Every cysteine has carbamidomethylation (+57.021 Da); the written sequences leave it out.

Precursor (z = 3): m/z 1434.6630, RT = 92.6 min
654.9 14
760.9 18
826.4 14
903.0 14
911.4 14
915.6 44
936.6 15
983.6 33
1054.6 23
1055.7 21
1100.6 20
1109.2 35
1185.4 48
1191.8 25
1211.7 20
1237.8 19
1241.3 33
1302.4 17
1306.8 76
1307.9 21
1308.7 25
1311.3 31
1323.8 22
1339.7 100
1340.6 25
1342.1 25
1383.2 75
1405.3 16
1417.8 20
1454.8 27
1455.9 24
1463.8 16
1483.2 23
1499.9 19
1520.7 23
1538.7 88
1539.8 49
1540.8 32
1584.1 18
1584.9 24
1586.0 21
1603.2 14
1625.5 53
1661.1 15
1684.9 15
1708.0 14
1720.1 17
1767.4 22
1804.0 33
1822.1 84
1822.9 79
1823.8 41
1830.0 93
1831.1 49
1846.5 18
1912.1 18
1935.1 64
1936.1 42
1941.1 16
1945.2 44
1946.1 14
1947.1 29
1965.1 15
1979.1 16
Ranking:
1. KAHCLSEVEHDTMPADLPAIAADFVEDQEVCKNYAEAK, high
PTMs: only the fixed ones | Molecular formula: C184H285N49O64S3 | Matched intensity: 55% | Backbone bonds with an ion: 15 of 37 | Observed mass: 4300.967 Da
What each peak is:
654.9 14 ?
760.9 18 ?
826.4 14 b7
903.0 14 ?
911.4 14 b16(2+)
915.6 44 y15(2+)
936.6 15 ?
983.6 33 y8
1054.6 23 b9
1055.7 21 ?
1100.6 20 y19(2+)
1109.2 35 ?
1185.4 48 ?
1191.8 25 b10
1211.7 20 y10
1237.8 19 ?
1241.3 33 y22(2+)
1302.4 17 ?
1306.8 76 b11
1307.9 21 b11+i
1308.7 25 ?
1311.3 31 ?
1323.8 22 ?
1339.7 100 y11
1340.6 25 y11+i
1342.1 25 ?
1383.2 75 ?
1405.3 16 ?
1417.8 20 ?
1454.8 27 y12
1455.9 24 y12+i
1463.8 16 ?
1483.2 23 ?
1499.9 19 ?
1520.7 23 ?
1538.7 88 b13
1539.8 49 b13+i
1540.8 32 ?
1584.1 18 y13
1584.9 24 ?
1586.0 21 ?
1603.2 14 ?
1625.5 53 ?
1661.1 15 ?
1684.9 15 ?
1708.0 14 ?
1720.1 17 ?
1767.4 22 ?
1804.0 33 ?
1822.1 84 b16
1822.9 79 b16+i
1823.8 41 ?
1830.0 93 y15
1831.1 49 y15+i
1846.5 18 ?
1912.1 18 ?
1935.1 64 b17
1936.1 42 b17+i
1941.1 16 ?
1945.2 44 y16
1946.1 14 y16+i
1947.1 29 ?
1965.1 15 ?
1979.1 16 ?

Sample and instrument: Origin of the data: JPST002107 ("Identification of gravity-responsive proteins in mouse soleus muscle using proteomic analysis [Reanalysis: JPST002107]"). The specimen is from Mus musculus. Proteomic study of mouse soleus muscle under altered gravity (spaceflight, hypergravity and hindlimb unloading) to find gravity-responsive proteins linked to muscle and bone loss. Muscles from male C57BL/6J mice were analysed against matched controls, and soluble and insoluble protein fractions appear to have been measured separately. The sample: strain: C57BL/6J; material: soleus muscle; treatment: spaceflight. The protein sample was treated with trypsin for digestion. For these measurements the instrument was LTQ Orbitrap Elite. Fragment m/z values are accurate only to about 0.5.